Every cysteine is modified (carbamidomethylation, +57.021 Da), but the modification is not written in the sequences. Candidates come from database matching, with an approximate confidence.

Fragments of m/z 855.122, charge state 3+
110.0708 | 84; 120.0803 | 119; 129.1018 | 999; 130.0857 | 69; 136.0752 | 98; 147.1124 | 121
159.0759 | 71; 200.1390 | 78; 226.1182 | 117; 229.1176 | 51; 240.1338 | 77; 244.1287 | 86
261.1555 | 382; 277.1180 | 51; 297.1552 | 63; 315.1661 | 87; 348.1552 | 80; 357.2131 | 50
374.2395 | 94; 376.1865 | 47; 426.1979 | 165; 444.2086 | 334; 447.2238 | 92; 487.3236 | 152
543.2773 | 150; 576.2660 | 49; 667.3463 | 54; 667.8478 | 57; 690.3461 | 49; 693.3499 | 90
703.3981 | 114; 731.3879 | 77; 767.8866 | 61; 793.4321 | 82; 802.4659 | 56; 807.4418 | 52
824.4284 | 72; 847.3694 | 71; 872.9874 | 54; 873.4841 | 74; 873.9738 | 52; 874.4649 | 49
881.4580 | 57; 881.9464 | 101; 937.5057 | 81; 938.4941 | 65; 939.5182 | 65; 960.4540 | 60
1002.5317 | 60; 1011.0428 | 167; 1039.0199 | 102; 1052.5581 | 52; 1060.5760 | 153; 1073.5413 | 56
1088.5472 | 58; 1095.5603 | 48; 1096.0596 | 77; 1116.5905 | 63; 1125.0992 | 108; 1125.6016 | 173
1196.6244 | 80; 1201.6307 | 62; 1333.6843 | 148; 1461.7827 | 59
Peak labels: y1 = 147.1124, y2 = 261.1555, y3 = 374.2395, y4 = 487.3236, y6 = 703.3981, y7 = 802.4659, y8 = 939.5182, y10 = 1196.6244, y11 = 1333.6843, y11^2+ = 667.3463, y12 = 1461.7827, y12^2+ = 731.3879, y15^2+ = 872.9874, y16^2+ = 937.5057, y17^2+ = 1011.0428, y18^2+ = 1060.5760, y19^2+ = 1125.0992, b3 = 315.1661, b4 = 444.2086, b5 = 543.2773, b6 = 690.3461, b18^2+ = 1039.0199, b19^2+ = 1095.5603, y1-H2O = 129.1018, y1-NH3 = 130.0857, y2-NH3 = 244.1287, y3-NH3 = 357.2131, y17-NH3^2+ = 1002.5317, y19-NH3^2+ = 1116.5905, b3-H2O = 297.1552, b4-H2O = 426.1979, a2 = 159.0759, AK internal = 200.1390, EV internal = 229.1176, FE internal = 277.1180, FEA internal = 348.1552, EVF internal = 376.1865, VFEA internal = 447.2238, imm. H = 110.0708, imm. F = 120.0803, y11^2+ isotope = 667.8478, y15^2+ isotope = 873.4841, b19^2+ isotope = 1096.0596, y19^2+ isotope = 1125.6016
Peptide call: DAKEVFEAVLKHEQHVTDLINK, 99%
Mods: none
Formula: C114H183N31O36
Monoisotopic mass: 2562.3442 Da
Residues whose order the peaks leave open: D1-K3, A8-L10, E13-Q14, T17-D18

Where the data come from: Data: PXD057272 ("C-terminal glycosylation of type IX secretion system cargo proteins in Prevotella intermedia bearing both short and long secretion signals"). Derived from Prevotella intermedia ATCC 25611 = DSM 20706. The sample: strain: ATCC 25611; medium: brain-heart infusion and tryptic soy broth with hemin, vitamin K and cysteine; time: 24 h growth. Digestion: trypsin. The data come from Orbitrap Fusion Lumos.